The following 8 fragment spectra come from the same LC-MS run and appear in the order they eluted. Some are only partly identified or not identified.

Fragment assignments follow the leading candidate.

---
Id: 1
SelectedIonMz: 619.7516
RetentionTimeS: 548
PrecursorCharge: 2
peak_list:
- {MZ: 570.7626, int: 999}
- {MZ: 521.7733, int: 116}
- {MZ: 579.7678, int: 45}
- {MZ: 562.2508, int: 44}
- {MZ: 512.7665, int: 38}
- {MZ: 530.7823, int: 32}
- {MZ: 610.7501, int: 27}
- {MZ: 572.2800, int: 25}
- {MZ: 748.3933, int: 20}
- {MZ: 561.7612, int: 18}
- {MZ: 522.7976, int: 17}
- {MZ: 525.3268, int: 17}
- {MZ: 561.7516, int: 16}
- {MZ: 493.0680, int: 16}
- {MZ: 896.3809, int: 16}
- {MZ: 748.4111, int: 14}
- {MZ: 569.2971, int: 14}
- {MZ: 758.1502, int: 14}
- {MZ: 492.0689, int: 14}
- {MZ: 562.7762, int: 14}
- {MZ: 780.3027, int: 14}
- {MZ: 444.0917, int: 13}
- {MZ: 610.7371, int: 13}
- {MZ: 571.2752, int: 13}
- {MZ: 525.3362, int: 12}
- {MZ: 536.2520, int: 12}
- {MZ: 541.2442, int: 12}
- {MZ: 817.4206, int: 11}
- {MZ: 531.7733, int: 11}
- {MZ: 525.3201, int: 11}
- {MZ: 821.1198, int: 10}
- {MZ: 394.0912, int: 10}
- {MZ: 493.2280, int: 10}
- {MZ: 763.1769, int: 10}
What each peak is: 748.3933: y(7), 536.2520: y(9) 2+, 817.4206: y(8)-H3PO4, 780.3027: b(7)-H3PO4, 570.7626: prec-H3PO4 2+, 610.7501: prec-H2O 2+
Matches: {"S[Phospho]RS[Phospho]TNTAVSR": "75%", "S[Phospho]RSTNT[Phospho]AVSR": "5%"}
Too few site-determining ions to place the modification firmly.

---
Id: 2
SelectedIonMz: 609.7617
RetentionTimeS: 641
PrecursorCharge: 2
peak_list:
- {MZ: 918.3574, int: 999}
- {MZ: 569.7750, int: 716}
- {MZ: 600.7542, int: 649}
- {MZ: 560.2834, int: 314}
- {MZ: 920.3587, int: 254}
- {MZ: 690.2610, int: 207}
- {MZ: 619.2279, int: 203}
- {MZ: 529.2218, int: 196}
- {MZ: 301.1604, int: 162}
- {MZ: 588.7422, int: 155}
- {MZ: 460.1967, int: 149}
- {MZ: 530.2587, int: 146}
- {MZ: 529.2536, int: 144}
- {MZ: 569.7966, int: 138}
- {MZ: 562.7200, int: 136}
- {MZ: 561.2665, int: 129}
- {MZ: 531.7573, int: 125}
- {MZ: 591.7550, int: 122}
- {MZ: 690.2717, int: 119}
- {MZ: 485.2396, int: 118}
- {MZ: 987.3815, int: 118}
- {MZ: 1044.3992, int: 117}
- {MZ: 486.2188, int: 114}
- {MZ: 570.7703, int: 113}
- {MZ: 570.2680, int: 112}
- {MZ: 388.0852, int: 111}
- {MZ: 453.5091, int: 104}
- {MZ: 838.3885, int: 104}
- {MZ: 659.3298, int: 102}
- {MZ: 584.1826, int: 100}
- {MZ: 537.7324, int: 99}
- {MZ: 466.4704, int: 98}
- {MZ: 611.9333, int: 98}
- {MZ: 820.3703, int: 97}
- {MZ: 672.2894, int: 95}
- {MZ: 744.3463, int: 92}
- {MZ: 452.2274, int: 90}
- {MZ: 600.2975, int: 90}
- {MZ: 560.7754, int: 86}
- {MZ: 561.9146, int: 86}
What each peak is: 619.2279: y(5), 690.2610: y(6), 918.3574: y(8), 537.7324: y(9) 2+, 301.1604: b(3), 529.2536: b(5), 600.2975: b(6), 744.3463: b(8), 987.3815: b(9), 1044.3992: b(10), 529.2218: y(9)-NH3 2+, 560.7754: prec-H3PO4 2+, 600.7542: prec-H2O 2+
Matches: {"SGRPMASGY[Phospho]GR": "98%"}
Precursor mass error: +6.2 ppm
Species: Homo sapiens

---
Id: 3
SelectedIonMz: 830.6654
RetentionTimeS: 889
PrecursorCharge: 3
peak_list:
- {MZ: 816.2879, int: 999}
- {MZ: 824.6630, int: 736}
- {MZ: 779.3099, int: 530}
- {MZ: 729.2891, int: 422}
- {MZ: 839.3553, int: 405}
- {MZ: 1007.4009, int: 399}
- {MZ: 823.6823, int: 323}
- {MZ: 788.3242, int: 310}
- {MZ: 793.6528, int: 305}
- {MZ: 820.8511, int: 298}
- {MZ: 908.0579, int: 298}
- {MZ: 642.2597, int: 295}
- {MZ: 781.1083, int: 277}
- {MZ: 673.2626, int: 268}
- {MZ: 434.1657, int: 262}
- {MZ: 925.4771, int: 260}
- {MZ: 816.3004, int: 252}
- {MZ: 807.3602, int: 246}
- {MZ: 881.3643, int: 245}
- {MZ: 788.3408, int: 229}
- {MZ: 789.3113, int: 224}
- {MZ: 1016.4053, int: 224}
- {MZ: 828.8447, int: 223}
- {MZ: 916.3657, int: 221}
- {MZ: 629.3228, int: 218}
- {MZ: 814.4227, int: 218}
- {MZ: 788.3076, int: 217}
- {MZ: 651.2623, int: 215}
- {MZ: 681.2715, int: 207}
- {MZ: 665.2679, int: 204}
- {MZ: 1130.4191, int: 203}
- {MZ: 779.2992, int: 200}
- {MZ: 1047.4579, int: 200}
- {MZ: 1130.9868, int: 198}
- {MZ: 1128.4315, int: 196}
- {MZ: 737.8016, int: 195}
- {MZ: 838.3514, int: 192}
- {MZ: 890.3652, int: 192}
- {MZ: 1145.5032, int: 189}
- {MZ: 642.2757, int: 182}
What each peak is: 816.2879: y(7), 1016.4053: y(9), 681.2715: y(12) 2+, 789.3113: y(14) 2+, 642.2597: b(6), 673.2626: b(13) 2+, 737.8016: b(14) 2+, 788.3076: b(15) 2+, 881.3643: b(17) 2+, 1047.4579: y(10)-H3PO4, 1128.4315: y(10)-NH3, 779.3099: b(15)-H2O 2+, 828.8447: b(16)-H2O 2+, 824.6630: prec-H2O 3+
Matches: {"THC[Carbamidomethyl]AATPSSSEDTETVSNSS[Phospho]EGR": "40%", "THC[Carbamidomethyl]AATPSSSEDTETVSNS[Phospho]SEGR": "30%", "THC[Carbamidomethyl]AATPSSSEDTETVS[Phospho]NSSEGR": "20%"}
Too few site-determining ions to place the modification firmly.
Species: Homo sapiens

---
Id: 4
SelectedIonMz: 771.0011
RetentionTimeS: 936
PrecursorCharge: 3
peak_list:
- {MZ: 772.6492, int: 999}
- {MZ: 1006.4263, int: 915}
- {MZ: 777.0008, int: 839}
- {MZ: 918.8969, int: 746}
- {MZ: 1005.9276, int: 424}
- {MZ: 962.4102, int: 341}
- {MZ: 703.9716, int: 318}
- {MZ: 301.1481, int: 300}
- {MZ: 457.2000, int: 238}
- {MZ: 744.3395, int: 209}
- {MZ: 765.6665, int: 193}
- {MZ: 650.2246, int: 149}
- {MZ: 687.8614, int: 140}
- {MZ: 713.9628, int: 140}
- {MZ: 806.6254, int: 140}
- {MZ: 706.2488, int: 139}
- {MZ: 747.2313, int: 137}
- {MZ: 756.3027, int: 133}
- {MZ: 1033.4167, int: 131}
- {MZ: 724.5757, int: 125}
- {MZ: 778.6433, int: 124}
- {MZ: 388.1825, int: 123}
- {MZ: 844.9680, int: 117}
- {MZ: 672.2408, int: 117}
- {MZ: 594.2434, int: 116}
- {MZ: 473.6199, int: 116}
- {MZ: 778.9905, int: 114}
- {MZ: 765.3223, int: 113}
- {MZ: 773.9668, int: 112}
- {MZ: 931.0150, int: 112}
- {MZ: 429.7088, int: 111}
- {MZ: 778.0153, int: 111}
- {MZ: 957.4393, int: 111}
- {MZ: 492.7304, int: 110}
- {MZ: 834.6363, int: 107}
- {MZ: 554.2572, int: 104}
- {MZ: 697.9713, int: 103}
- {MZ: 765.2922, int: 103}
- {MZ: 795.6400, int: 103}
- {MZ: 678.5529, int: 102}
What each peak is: 957.4393: y(8), 744.3395: y(14) 2+, 918.8969: y(17) 2+, 962.4102: y(18) 2+, 1005.9276: y(19) 2+, 703.9716: y(20) 3+, 301.1481: b(3), 388.1825: b(4), 457.2000: b(5)-H2O, 554.2572: b(6)-H2O, 765.3223: prec-NH3 3+, 1006.4263: y(19) 2+ isotope
Matches: {"SNVSSPAT[Phospho]PTASSSSSTT[Phospho]PTRK": "20%", "SNVSSPAT[Phospho]PTASSSSS[Phospho]TTPTRK": "10%", "SNVSSPAT[Phospho]PTASSSS[Phospho]STTPTRK": "5%", "SNVSSPAT[Phospho]PTASSSSST[Phospho]TPTRK": "5%"}
Too few site-determining ions to place the modification firmly.

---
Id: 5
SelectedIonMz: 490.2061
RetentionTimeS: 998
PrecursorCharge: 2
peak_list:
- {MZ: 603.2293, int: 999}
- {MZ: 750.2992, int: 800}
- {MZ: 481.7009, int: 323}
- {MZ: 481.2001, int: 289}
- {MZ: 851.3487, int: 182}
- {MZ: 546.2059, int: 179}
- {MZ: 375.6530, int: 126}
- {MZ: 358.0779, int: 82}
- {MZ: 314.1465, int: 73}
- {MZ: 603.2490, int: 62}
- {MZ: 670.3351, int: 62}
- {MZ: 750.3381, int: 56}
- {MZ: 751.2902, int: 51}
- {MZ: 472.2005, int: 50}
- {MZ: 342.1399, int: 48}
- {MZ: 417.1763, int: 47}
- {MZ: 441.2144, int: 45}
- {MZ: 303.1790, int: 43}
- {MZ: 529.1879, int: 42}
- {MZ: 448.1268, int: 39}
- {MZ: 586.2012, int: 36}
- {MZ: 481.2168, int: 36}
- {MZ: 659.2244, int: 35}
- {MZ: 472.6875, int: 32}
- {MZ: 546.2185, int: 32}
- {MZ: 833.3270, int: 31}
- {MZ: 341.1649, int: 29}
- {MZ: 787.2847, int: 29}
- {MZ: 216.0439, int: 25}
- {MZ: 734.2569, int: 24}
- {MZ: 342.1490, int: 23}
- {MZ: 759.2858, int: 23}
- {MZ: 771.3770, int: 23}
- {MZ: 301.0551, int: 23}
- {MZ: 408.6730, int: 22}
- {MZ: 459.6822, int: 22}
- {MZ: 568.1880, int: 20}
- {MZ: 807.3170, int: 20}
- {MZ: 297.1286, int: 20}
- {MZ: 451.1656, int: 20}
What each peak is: 303.1790: y(3), 546.2059: y(4), 603.2293: y(5), 750.2992: y(6), 375.6530: y(6) 2+, 851.3487: y(7), 734.2569: b(6), 529.1879: y(4)-NH3, 586.2012: y(5)-NH3, 833.3270: y(7)-H2O, 417.1763: b(4)-NH3, 659.2244: b(5)-H2O, 787.2847: b(7)-H2O, 441.2144: prec-H3PO4 2+, 481.2001: prec-H2O 2+, 358.0779: internal GY[Phospho]G, 448.1268: internal FGY[Phospho], 216.0439: imm. Y(ph), 481.7009: prec-H2O 2+ isotope
Matches: {"QTFGY[Phospho]GAR": "99%"}
Precursor mass error: +1.6 ppm
Species: Homo sapiens

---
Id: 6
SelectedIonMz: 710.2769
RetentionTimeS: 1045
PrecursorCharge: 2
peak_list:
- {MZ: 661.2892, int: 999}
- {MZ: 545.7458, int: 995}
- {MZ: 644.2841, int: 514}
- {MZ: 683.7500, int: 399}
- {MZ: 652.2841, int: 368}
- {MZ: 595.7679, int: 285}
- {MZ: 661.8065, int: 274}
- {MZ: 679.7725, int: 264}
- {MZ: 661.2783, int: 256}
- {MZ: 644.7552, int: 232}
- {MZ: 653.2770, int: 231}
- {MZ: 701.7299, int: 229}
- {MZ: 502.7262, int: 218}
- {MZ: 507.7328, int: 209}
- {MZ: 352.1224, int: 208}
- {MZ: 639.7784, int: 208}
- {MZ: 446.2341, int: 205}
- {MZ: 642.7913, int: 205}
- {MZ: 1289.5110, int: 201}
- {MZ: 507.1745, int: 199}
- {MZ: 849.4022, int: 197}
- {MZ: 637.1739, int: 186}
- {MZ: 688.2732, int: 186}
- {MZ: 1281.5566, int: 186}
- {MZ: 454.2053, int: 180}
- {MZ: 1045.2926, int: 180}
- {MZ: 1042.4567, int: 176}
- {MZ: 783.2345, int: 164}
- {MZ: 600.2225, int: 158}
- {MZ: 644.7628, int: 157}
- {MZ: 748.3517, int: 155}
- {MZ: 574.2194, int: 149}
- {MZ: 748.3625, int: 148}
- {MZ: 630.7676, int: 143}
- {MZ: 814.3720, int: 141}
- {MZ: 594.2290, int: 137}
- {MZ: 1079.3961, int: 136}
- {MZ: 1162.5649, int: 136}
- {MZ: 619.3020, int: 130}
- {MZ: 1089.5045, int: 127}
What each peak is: 619.3020: y(5), 748.3517: y(6), 849.4022: y(7), 594.2290: y(10) 2+, 644.7552: y(11) 2+, 595.7679: y(11)-H3PO4 2+, 574.2194: b(6)-H3PO4, 783.2345: b(7)-H2O, 661.2892: prec-H3PO4 2+
Matches: {"MTGS[Phospho]NTEEIDSR": "80%", "MT[Phospho]GSNTEEIDSR": "5%"}
Too few site-determining ions to place the modification firmly.
Species: Homo sapiens

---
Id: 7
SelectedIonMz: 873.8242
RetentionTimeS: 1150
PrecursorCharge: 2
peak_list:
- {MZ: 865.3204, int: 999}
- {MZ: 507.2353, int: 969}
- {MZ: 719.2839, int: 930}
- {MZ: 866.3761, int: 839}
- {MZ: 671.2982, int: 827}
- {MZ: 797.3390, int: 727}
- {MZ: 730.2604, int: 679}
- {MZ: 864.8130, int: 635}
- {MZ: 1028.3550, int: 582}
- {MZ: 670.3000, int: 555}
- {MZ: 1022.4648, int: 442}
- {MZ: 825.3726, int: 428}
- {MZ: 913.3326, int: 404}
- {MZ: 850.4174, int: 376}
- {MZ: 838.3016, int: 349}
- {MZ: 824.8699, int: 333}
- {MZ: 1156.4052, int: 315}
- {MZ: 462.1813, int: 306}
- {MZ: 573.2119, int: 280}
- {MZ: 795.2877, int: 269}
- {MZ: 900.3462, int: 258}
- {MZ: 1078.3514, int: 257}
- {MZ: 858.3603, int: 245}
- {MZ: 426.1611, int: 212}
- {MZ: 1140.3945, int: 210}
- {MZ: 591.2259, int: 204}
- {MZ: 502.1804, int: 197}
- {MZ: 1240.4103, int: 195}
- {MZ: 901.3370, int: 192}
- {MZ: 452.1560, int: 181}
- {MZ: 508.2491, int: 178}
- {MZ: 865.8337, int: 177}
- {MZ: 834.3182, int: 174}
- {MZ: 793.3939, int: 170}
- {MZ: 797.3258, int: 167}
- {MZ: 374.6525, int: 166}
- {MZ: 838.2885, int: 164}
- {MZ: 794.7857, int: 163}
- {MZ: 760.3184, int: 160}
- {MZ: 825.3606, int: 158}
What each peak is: 507.2353: y(4), 670.3000: y(5), 913.3326: y(6), 1028.3550: y(7), 1156.4052: y(8), 730.2604: y(11) 2+, 794.7857: y(12) 2+, 838.3016: y(13) 2+, 462.1813: b(5), 591.2259: b(6), 719.2839: b(7), 834.3182: b(8), 1240.4103: b(10), 573.2119: b(6)-H2O, 864.8130: prec-H2O 2+, 795.2877: y(12) 2+ isotope, 865.3204: prec-H2O 2+ isotope
Matches: {"ASESSEQDY[Phospho]YSNMR": "98%"}
Precursor mass error: +5.6 ppm
Species: Homo sapiens

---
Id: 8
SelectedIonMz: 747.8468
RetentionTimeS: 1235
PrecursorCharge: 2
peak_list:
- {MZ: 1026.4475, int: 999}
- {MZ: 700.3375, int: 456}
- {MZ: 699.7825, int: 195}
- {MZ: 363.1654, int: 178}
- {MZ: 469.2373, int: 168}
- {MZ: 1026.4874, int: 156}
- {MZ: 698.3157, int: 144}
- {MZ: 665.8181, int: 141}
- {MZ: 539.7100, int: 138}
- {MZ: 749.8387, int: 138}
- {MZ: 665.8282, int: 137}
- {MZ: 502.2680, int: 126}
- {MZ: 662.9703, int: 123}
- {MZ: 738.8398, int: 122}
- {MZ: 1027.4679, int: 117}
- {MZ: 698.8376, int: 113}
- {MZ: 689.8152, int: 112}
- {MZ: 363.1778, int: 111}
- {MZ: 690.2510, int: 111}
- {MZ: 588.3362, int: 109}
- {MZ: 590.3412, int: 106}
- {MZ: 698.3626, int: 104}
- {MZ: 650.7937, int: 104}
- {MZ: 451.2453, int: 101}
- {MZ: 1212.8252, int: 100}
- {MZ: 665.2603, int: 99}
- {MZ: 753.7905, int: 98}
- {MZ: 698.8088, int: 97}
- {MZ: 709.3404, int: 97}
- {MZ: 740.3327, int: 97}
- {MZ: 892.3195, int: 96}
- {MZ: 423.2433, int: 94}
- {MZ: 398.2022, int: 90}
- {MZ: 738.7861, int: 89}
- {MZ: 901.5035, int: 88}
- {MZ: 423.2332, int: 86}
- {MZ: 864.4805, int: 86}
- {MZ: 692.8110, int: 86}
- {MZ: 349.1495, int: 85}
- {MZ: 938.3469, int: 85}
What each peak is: 588.3362: y(6), 1026.4475: y(10), 469.2373: b(6), 738.8398: prec-H2O 2+
Matches: {"GGPASVPSSS[Phospho]PGTSVK": "40%", "GGPASVPSS[Phospho]SPGTSVK": "10%", "GGPASVPS[Phospho]SSPGTSVK": "5%"}
Too few site-determining ions to place the modification firmly.

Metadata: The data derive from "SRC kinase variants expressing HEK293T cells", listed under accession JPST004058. The sample was prepared from Homo sapiens. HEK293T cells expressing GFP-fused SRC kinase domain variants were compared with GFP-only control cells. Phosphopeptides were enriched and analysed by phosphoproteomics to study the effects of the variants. Sample conditions: strain: HEK293T; material: cell lysate; extract: TiO2 phosphopeptide enrichment. The peptides result from digestion with trypsin.